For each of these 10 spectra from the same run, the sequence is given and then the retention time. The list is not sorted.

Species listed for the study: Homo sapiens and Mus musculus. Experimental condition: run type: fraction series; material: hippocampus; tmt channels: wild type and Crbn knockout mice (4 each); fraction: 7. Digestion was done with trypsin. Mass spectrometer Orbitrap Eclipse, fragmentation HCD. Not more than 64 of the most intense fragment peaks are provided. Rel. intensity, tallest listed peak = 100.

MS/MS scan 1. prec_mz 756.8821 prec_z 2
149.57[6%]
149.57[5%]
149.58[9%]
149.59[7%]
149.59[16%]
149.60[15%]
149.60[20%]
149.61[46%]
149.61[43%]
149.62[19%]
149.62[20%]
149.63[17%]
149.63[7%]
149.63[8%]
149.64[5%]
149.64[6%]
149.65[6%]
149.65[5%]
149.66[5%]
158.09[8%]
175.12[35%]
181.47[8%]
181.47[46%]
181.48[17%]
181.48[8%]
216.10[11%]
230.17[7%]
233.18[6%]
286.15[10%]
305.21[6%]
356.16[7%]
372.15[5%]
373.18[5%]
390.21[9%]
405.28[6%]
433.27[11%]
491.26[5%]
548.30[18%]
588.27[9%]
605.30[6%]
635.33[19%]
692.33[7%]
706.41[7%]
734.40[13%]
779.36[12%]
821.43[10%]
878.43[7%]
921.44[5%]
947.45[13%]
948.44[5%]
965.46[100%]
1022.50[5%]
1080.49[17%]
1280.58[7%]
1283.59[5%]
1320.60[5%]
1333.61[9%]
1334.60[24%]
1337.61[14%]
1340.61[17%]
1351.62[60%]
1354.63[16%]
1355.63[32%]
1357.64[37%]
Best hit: [TMTpro]-QN[Deamidated]SVSSNTSQR
Conf.: high
Annotation: {"y1-NH3+": 158.09, "y1+": 175.12, "y2-NH3+": 286.15, "cleaved tag": 305.21, "y3-NH3+": 373.18, "y3+": 390.21, "a1+": 405.28, "b1+": 433.27, "y4+": 491.26, "b2+": 548.30, "y5-NH3+": 588.27, "y5+": 605.30, "b3+": 635.33, "y6+": 692.33, "a4+": 706.41, "b4+": 734.40, "y7+": 779.36, "b5+": 821.43, "y8+": 878.43, "y9-H2O+": 947.45, "y9-NH3+": 948.44, "y9+": 965.46, "b7+": 1022.50, "y10+": 1080.49}
Eluted at 37.3 min

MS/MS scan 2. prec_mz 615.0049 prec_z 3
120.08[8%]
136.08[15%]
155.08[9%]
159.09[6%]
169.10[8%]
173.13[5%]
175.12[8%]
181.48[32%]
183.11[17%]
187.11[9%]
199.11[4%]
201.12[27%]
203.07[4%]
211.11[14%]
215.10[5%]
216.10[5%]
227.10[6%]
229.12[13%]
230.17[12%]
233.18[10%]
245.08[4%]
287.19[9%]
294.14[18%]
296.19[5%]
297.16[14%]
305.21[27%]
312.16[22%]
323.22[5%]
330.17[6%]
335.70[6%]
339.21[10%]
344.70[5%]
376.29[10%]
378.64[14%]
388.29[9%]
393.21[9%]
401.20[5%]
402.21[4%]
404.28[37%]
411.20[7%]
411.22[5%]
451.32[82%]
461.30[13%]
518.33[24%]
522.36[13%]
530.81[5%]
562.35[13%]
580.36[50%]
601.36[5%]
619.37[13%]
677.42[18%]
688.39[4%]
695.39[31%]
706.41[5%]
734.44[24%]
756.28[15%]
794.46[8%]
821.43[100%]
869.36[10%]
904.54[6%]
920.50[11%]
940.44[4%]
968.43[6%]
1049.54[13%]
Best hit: [TMTpro]-VGGTSDVEVN[Deamidated]EK[TMTpro]
Conf.: high
Annotation: {"int(DV-CO)": 187.11, "int(VE-CO)": 201.12, "int(SD)": 203.07, "int(VE-H2O)": 211.11, "int(DV)": 215.10, "int(GGT)": 216.10, "int(VE)": 229.12, "int(N[Deamidated]E)": 245.08, "cleaved tag": 305.21, "a1+": 376.29, "b1+": 404.28, "y1+": 451.32, "b2+": 461.30, "b3+": 518.33, "y2-H2O+": 562.35, "y2+": 580.36, "b4-H2O+": 601.36, "b4+": 619.37, "b5-H2O+": 688.39, "y3+": 695.39, "b5+": 706.41, "y4+": 794.46, "b6+": 821.43, "b7+": 920.50, "b8+": 1049.54}
Eluted at 81.3 min

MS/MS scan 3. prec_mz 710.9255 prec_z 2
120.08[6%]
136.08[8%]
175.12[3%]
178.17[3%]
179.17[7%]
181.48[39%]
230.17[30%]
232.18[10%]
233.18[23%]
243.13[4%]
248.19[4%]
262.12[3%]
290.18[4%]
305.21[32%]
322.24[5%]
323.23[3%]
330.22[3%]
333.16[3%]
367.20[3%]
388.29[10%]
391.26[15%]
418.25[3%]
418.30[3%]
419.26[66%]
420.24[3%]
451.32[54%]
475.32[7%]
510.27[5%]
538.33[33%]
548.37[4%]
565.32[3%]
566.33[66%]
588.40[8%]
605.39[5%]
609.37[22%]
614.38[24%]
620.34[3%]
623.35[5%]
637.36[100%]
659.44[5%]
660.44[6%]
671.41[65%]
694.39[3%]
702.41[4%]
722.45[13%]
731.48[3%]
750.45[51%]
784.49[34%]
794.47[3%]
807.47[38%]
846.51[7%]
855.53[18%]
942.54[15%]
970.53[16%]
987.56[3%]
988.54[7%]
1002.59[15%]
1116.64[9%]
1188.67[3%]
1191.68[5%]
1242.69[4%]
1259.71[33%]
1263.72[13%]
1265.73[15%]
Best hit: [TMTpro]-NFALGYK[TMTpro]
Conf.: high
Annotation: {"immonium F": 120.08, "immonium Y": 136.08, "cleaved tag": 305.21, "a1+": 391.26, "b1+": 419.26, "y1+": 451.32, "a2+": 538.33, "b2+": 566.33, "a3+": 609.37, "y2+": 614.38, "b3-NH3+": 620.34, "b3+": 637.36, "y3+": 671.41, "parent-NH3++": 702.41, "a4+": 722.45, "b4+": 750.45, "y4+": 784.49, "b5+": 807.47, "y5+": 855.53, "a6+": 942.54, "b6+": 970.53, "y6+": 1002.59}
Eluted at 103.8 min

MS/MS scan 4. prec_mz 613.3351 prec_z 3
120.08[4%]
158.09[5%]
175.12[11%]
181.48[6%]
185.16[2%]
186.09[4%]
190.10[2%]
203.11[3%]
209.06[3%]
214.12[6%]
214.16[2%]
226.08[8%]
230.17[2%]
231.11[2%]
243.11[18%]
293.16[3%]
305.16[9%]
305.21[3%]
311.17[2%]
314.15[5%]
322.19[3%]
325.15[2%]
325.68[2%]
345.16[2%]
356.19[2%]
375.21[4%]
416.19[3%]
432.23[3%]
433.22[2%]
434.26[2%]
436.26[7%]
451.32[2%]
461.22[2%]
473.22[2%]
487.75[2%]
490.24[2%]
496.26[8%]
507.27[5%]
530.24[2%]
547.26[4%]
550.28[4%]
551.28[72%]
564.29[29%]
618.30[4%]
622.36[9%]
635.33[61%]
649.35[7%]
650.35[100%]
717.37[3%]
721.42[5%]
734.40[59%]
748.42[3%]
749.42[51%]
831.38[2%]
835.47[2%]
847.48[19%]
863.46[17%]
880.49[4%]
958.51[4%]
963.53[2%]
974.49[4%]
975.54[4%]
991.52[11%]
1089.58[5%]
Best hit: [TMTpro]-MDVVNQLVAGGQFR
Conf.: high
Annotation: {"immonium F": 120.08, "y1-NH3+": 158.09, "y1+": 175.12, "int(GQ)": 186.09, "int(VN)": 214.12, "int(NQ)": 243.11, "y2-NH3+": 305.16, "cleaved tag": 305.21, "int(AGGQ)": 314.15, "y2+": 322.19, "int(NQL)": 356.19, "y3-H2O+": 432.23, "y3-NH3+": 433.22, "b1+": 436.26, "y4-NH3+": 490.24, "y4+": 507.27, "y5-NH3+": 547.26, "b2+": 551.28, "y5+": 564.29, "y6-NH3+": 618.30, "a3+": 622.36, "y6+": 635.33, "b3+": 650.35, "y7-NH3+": 717.37, "a4+": 721.42, "y7+": 734.40, "b4+": 749.42, "a5+": 835.47, "y8+": 847.48, "b5+": 863.46, "y9-NH3+": 958.51, "a6+": 963.53, "b6-NH3+": 974.49, "y9+": 975.54, "b6+": 991.52, "y10+": 1089.58}
Eluted at 132.1 min

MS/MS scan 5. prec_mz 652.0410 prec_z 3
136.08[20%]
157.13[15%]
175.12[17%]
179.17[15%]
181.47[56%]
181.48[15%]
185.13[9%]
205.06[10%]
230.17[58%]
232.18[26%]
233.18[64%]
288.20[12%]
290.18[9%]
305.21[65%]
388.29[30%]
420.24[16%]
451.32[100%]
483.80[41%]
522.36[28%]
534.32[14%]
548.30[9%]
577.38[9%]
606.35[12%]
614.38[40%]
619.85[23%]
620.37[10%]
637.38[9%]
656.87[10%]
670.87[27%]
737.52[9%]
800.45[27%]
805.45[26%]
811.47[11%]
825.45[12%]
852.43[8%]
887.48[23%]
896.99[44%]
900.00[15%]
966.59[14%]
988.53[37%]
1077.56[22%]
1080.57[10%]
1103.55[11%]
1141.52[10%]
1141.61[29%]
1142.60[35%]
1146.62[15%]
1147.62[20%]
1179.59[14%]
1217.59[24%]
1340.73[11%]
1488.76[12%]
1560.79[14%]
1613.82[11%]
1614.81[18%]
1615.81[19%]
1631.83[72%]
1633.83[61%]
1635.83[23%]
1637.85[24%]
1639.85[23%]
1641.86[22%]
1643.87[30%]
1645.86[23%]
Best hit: [TMTpro]-K[TMTpro]NDTSGEYK[TMTpro]
Conf.: high
Annotation: {"immonium Y": 136.08, "cleaved tag": 305.21, "y1+": 451.32, "b3++": 483.80, "b4++": 534.32, "b6++": 606.35, "y2+": 614.38, "b7++": 670.87, "b1+": 737.52, "y4+": 800.45, "y5+": 887.48, "b3+": 966.59, "y6+": 988.53, "y7+": 1103.55, "y8+": 1217.59, "b7+": 1340.73}
Eluted at 69.3 min

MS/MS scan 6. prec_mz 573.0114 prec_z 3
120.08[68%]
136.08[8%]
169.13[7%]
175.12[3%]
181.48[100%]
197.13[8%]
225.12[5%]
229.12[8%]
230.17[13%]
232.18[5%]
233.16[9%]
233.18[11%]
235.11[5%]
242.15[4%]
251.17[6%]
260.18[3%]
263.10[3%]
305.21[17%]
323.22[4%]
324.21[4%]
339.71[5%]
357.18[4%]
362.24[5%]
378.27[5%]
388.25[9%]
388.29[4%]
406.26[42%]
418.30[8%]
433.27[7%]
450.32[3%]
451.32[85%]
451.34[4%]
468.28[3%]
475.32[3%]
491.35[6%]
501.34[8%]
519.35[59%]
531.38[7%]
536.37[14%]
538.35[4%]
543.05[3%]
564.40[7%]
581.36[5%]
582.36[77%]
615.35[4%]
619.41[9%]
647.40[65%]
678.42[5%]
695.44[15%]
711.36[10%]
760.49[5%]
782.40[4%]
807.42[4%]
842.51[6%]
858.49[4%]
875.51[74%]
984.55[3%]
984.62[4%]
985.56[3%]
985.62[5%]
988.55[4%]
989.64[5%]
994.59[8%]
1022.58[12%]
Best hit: [TMTpro]-TLQLDFLMK[TMTpro]
Conf.: high
Annotation: {"immonium F": 120.08, "int(LD)": 229.12, "int(DF-CO)": 235.11, "int(LQ)": 242.15, "int(DF)": 263.10, "cleaved tag": 305.21, "y3-NH3++": 339.71, "int(QLD)": 357.18, "a1+": 378.27, "b1+": 406.26, "y1+": 451.32, "a2+": 491.35, "b2-H2O+": 501.34, "b2+": 519.35, "y2+": 582.36, "a3+": 619.41, "b3+": 647.40, "y3-NH3+": 678.42, "y3+": 695.44, "b4+": 760.49, "y4+": 842.51, "b5-NH3+": 858.49, "b5+": 875.51, "a6+": 994.59, "b6+": 1022.58}
Eluted at 152.6 min

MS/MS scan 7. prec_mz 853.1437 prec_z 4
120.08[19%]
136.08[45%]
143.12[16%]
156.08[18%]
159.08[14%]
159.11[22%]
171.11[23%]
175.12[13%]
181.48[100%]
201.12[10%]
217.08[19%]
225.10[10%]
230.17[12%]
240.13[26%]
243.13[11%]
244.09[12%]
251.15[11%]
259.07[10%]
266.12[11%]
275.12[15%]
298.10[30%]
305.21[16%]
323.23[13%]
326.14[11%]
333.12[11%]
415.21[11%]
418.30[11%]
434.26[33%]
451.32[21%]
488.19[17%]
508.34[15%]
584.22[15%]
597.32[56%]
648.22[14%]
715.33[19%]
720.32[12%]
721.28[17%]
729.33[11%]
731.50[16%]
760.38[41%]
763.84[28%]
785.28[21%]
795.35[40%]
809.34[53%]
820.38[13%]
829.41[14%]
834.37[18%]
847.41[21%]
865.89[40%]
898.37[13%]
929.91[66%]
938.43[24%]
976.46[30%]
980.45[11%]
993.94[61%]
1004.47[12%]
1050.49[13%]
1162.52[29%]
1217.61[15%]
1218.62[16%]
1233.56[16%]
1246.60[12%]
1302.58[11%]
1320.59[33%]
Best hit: [TMTpro]-EYYSEADASHC[Carbamidomethyl]IQQILEAVLHC[Carbamidomethyl]HQM[Oxidation]G
Conf.: high
Annotation: {"immonium Y": 136.08, "int(AV-CO)": 143.12, "y2-CH4SO+": 159.08, "int(AV)": 171.11, "int(SE)": 217.08, "int(SH)": 225.10, "int(LE)": 243.13, "int(LH)": 251.15, "int(HQ)": 266.12, "int(HC[Carbamidomethyl])": 298.10, "cleaved tag": 305.21, "y3-H2O+": 333.12, "b1+": 434.26, "y4+": 488.19, "y5-CH4SO+": 584.22, "b2+": 597.32, "y5+": 648.22, "b10-H2O++": 720.32, "y6-CH4SO+": 721.28, "b10++": 729.33, "b3+": 760.38, "y6+": 785.28, "b11++": 809.34, "b4-H2O+": 829.41, "y7-CH4SO+": 834.37, "b4+": 847.41, "b12++": 865.89, "y7+": 898.37, "b13++": 929.91, "b5+": 976.46, "b14++": 993.94, "y9-CH4SO+": 1004.47, "b15++": 1050.49, "b7+": 1162.52, "b8+": 1233.56, "y11-CH4SO+": 1246.60, "b9-H2O+": 1302.58, "b9+": 1320.59}
Eluted at 173.2 min

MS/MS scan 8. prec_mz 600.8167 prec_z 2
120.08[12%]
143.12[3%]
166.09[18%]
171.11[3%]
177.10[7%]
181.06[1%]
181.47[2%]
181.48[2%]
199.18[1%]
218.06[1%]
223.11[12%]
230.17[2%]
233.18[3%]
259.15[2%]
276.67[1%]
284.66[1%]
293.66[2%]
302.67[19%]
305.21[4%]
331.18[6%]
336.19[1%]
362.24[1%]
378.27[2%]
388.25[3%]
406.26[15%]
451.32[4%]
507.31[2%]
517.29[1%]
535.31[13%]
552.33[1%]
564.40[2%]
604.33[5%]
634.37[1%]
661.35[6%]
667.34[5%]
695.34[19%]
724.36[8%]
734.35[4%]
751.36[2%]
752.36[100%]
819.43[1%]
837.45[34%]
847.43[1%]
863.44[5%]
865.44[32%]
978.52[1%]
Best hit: [TMTpro]-TEC[Carbamidomethyl]GLLGF
Conf.: high
Annotation: {"immonium F": 120.08, "int(GL-CO)": 143.12, "y1+": 166.09, "int(GL)": 171.11, "int(C[Carbamidomethyl]G)": 218.06, "y2+": 223.11, "cleaved tag": 305.21, "y3+": 336.19, "a1+": 378.27, "b1+": 406.26, "a2+": 507.31, "b2-H2O+": 517.29, "b2+": 535.31, "a3+": 667.34, "b3+": 695.34, "a4+": 724.36, "b4-H2O+": 734.35, "b4+": 752.36, "a5+": 837.45, "b5-H2O+": 847.43, "b5+": 865.44, "b6+": 978.52}
Eluted at 121.9 min

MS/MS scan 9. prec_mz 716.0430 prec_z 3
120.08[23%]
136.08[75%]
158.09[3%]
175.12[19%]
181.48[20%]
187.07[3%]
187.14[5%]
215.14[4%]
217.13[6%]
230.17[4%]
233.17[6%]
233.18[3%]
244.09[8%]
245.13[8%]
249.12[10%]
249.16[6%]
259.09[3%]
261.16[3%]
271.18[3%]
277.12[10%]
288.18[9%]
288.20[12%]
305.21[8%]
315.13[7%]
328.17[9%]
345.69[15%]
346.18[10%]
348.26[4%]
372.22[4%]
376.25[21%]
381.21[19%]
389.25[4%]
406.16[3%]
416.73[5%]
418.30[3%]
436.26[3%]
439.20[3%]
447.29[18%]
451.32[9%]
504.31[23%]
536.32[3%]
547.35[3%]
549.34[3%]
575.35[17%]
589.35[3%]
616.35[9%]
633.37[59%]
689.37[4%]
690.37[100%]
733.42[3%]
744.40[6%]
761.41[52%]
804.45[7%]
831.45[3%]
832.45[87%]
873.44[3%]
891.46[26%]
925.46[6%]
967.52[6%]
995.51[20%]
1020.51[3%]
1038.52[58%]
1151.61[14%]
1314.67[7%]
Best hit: [TMTpro]-AAGADAAYIFEEPFTIR
Conf.: high
Annotation: {"immonium F": 120.08, "immonium Y": 136.08, "y1-NH3+": 158.09, "y1+": 175.12, "int(AD)": 187.07, "int(TI-CO)": 187.14, "int(TI)": 215.14, "int(PF-CO)": 217.13, "int(IF-CO)": 233.17, "int(GAD)": 244.09, "int(PF)": 245.13, "int(FT)": 249.12, "int(EE)": 259.09, "int(IF)": 261.16, "y2-NH3+": 271.18, "int(FE)": 277.12, "y2+": 288.20, "cleaved tag": 305.21, "int(AGAD)": 315.13, "int(PFT-H2O)": 328.17, "int(PFT)": 346.18, "a1+": 348.26, "y3-NH3+": 372.22, "b1+": 376.25, "y3+": 389.25, "int(FEE)": 406.16, "b2+": 447.29, "b3+": 504.31, "y4+": 536.32, "a4+": 547.35, "b4+": 575.35, "y5-NH3+": 616.35, "y5+": 633.37, "b5+": 690.37, "a6+": 733.42, "y6-H2O+": 744.40, "b6+": 761.41, "a7+": 804.45, "b7+": 832.45, "y7-H2O+": 873.44, "y7+": 891.46, "a8+": 967.52, "b8+": 995.51, "y8-H2O+": 1020.51, "y8+": 1038.52, "y9+": 1151.61, "y10+": 1314.67}
Eluted at 145.6 min

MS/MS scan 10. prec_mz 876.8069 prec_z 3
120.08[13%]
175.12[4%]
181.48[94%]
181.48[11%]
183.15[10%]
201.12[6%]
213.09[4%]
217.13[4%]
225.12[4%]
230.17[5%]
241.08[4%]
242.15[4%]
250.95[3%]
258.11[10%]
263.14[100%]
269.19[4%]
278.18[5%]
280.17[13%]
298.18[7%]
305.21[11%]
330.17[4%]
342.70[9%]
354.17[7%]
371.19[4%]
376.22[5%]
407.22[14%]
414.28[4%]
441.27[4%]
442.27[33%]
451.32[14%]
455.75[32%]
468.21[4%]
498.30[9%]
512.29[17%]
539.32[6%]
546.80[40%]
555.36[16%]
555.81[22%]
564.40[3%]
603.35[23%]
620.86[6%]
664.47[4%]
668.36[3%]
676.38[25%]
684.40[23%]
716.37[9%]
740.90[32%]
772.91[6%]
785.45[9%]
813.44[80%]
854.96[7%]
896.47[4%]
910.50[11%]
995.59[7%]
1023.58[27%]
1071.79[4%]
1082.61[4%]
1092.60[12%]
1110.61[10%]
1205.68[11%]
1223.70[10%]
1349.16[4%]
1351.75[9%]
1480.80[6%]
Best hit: [TMTpro]-HLEEPLSLQELDTSSGVLLPF
Conf.: high
Annotation: {"immonium F": 120.08, "int(LS)": 201.12, "int(LQ)": 242.15, "int(QE)": 258.11, "y2+": 263.14, "b2++": 278.18, "int(PLS-H2O)": 280.17, "int(PLS)": 298.18, "cleaved tag": 305.21, "int(LDT)": 330.17, "b3++": 342.70, "int(LQE)": 371.19, "y3+": 376.22, "b4++": 407.22, "a1+": 414.28, "b1+": 442.27, "b5++": 455.75, "b6++": 512.29, "int(PLSLQ)": 539.32, "b7-H2O++": 546.80, "b2+": 555.36, "b7++": 555.81, "b8-H2O++": 603.35, "int(PLSLQE)": 668.36, "b9++": 676.38, "b3+": 684.40, "b10++": 740.90, "a4+": 785.45, "b4+": 813.44, "b12++": 854.96, "b13-H2O++": 896.47, "b5+": 910.50, "a6+": 995.59, "b6+": 1023.58, "a7+": 1082.61, "b7-H2O+": 1092.60, "b7+": 1110.61, "b8-H2O+": 1205.68, "b8+": 1223.70, "b9+": 1351.75, "b10+": 1480.80}
Eluted at 161.6 min